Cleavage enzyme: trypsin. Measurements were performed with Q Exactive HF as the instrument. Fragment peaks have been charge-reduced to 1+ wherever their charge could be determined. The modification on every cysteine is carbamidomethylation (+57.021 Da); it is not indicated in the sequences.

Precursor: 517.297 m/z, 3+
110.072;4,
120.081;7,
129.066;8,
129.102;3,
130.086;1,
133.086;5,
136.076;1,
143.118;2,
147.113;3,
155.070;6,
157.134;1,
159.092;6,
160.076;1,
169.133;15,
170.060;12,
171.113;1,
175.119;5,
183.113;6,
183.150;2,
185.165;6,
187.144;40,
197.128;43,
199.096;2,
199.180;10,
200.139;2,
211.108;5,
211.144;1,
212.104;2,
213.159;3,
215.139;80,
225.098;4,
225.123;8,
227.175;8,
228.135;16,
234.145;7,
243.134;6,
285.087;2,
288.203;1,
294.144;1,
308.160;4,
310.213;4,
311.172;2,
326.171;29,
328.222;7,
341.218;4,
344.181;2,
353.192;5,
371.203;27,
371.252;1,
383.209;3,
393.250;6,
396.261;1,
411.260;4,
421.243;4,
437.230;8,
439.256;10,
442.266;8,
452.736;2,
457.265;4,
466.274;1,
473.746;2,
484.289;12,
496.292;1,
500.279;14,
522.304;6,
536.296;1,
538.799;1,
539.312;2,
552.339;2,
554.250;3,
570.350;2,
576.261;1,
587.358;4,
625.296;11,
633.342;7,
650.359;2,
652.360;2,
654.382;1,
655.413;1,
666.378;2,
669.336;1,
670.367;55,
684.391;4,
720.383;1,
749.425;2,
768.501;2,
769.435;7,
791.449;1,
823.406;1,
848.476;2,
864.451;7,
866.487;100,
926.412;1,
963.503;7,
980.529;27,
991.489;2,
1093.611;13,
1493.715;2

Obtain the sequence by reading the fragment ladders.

At charge 3+, a precursor m/z of 517.297 gives a neutral mass of 1548.869 Da.

y series (read from the C-terminus; start 19.018, water plus a proton):
y1 147.113: +128.095 = K
y2 234.145: +87.032 = S
y3 371.203: +137.058 = H
y4 484.289: +113.086 = L/I
y5 670.367: +186.078 = W
y6 769.435: +99.068 = V
y7 866.487: +97.052 = P
y8 980.529: +114.042 = N
y9 1093.611: +113.082 = L/I
End of the y ladder to MH+: 456.27 = a gap, left open

b ions, from the N-terminus, starting at a proton (1.007):
b2 243.134: +242.127 = a gap that fits E + L/I, or K + N (order open)
b3 344.181: +101.047 = T
b4 457.265: +113.084 = L/I
b5 570.350: +113.085 = L/I
b6 684.391: +114.041 = N

So far the sequence reads <gap 242.127>TLLNPVWLHSK, with masses in place of the unread parts. Read L as L or I.

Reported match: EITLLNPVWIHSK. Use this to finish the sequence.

Gap 242.127 -> EI (242.127)
Its calculated mass is 1548.866 Da, and the precursor gives 1548.869.

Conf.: firm, 99%
Peak assignments:
| m/z | ion |
|---|---|
| 110.072 | imm H |
| 129.102 | y1-H2O |
| 130.086 | y1-NH3 |
| 147.113 | y1 |
| 159.092 | imm W |
| 169.133 | int PV-CO |
| 197.128 | int PV |
| 199.180 | int LL-CO |
| 200.139 | int LN-CO |
| 212.104 | int NP |
| 215.139 | a2 |
| 225.098 | int HS |
| 225.123 | b2-H2O |
| 227.175 | int LL |
| 228.135 | int LN |
| 234.145 | y2 |
| 243.134 | b2 |
| 310.213 | int ITL-H2O |
| 311.172 | int NPV |
| 326.171 | b3-H2O |
| 328.222 | int ITL |
| 341.218 | int LLN |
| 344.181 | b3 |
| 353.192 | y3-H2O |
| 371.203 | y3 |
| 383.209 | int PVW |
| 437.230 | int WIH |
| 439.256 | b4-H2O |
| 442.266 | int TLLN |
| 457.265 | b4 |
| 466.274 | y4-H2O |
| 484.289 | y4 |
| 496.292 | int PVWI |
| 536.296 | int VWIH |
| 538.799 | y9-NH3^2+ |
| 552.339 | b5-H2O |
| 570.350 | b5 |
| 650.359 | b11-NH3^2+ |
| 652.360 | y5-H2O |
| 654.382 | y11^2+ |
| 666.378 | b6-H2O |
| 670.367 | y5 |
| 684.391 | b6 |
| 720.383 | int PVWIHS |
| 769.435 | y6 |
| 848.476 | y7-H2O |
| 866.487 | y7 |
| 963.503 | y8-NH3 |
| 980.529 | y8 |
| 1093.611 | y9 |